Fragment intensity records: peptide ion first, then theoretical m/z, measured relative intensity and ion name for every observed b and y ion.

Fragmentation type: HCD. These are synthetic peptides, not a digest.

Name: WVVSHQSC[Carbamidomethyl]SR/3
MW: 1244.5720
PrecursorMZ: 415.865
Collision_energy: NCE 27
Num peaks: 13
175.119 10 y1
262.151 6 y2
286.155 7 b2
305.161 6 b5++
387.669 65 y6++
422.182 20 y3
431.185 84 y7++
480.719 90 y8++
509.214 44 y4
530.254 100 y9++
637.272 52 y5
774.331 15 y6
861.363 34 y7

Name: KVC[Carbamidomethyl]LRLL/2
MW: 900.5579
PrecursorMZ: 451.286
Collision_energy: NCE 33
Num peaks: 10
132.102 2 y1
228.171 4 b2
245.186 1 y2
329.197 3 b5++
337.705 1 y5++
401.287 5 y3
514.371 11 y4
657.386 3 b5
674.402 100 y5
773.470 83 y6

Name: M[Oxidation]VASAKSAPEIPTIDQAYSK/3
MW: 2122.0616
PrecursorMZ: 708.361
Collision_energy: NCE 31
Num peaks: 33
147.113 9 y1
199.108 23 y3++
234.145 14 y2
247.111 28 b2
318.148 22 b3
397.208 13 y3
405.180 5 b4
430.221 4 b9++
463.235 3 y8++
468.245 12 y4
476.217 4 b5
494.742 9 b10++
511.761 72 y9++
551.284 1 b11++
568.303 2 y10++
596.304 19 y5
604.312 5 b6
681.351 3 y12++
691.344 6 b7
711.331 31 y6
760.386 2 y14++
762.381 21 b8
824.415 36 y7
859.434 3 b9
903.468 2 y17++
925.463 41 y8
938.986 1 y18++
988.477 42 b10
1022.515 100 y9
1101.561 13 b11
1135.599 3 y10
1361.695 6 y12
1432.732 1 y13

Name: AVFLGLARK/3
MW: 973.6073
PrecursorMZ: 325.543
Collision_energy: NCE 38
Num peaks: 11
147.113 10 y1
171.113 34 b2
244.171 3 y4++
272.682 2 y5++
303.214 3 y2
318.181 4 b3
374.251 23 y3
487.335 9 y4
544.357 100 y5
657.441 27 y6
804.509 3 y7

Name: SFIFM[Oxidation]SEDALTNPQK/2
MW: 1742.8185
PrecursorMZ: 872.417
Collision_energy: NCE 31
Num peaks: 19
147.113 7 y1
235.108 100 b2
275.171 7 y2
348.192 47 b3
372.224 86 y3
486.267 37 y4
495.260 7 b4
587.315 37 y5
625.290 3 y11++
642.296 4 b5
698.824 10 y12++
700.399 16 y6
771.436 23 y7
886.463 30 y8
1015.505 21 y9
1102.537 85 y10
1249.573 35 y11
1396.641 34 y12
1509.725 6 y13